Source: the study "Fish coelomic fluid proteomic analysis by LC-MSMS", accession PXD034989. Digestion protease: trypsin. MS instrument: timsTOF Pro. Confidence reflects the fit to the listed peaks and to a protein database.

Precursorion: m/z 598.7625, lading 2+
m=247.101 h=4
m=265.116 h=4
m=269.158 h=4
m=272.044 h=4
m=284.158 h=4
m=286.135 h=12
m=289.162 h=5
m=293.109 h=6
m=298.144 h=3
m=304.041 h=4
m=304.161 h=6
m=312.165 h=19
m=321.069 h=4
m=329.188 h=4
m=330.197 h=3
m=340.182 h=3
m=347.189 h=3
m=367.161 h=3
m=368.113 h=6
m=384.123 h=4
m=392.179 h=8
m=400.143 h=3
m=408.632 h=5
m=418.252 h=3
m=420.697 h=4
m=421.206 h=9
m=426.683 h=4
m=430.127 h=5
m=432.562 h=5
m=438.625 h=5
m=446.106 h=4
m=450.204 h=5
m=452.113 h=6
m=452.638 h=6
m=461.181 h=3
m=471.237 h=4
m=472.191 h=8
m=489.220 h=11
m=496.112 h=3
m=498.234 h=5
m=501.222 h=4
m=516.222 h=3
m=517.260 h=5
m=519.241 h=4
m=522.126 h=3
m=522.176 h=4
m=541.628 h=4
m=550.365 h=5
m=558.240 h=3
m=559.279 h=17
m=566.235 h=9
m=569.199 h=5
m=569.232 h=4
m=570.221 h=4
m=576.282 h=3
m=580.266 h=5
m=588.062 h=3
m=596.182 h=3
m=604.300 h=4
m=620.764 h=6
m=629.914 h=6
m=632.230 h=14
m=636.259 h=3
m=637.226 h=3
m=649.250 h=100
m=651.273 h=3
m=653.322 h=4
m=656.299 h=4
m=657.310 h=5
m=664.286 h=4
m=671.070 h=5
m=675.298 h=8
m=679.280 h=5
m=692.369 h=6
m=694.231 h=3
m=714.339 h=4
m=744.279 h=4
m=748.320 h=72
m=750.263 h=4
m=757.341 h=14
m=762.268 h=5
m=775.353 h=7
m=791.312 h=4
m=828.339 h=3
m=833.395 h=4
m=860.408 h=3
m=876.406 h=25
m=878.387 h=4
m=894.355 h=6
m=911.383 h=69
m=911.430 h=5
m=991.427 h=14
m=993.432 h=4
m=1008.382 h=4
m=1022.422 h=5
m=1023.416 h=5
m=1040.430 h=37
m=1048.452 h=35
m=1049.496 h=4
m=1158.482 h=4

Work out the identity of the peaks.
ion	m/z
y5	649.250
y6	748.320
y7	911.383
y8	1040.430
y3-NH3	312.165
y5-NH3	632.230
b3	286.135
y4	489.220
y4-NH3	472.191
int VEY	392.179
y7-NH3	894.355
y8-NH3	1023.416
b9	1022.422
y3	329.188
int C[Carbamidomethyl]C[Carbamidomethyl]	321.069

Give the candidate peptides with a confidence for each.
GVEYVC[Carbamidomethyl]C[Carbamidomethyl]PGR (very strong)

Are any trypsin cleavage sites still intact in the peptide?
Zero missed sites.

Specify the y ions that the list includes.
y3, y4, y5, y6, y7 and y8.

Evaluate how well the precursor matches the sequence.
Expected m/z 598.7630; deviation -0.8 ppm.

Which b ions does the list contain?
b3 and b9.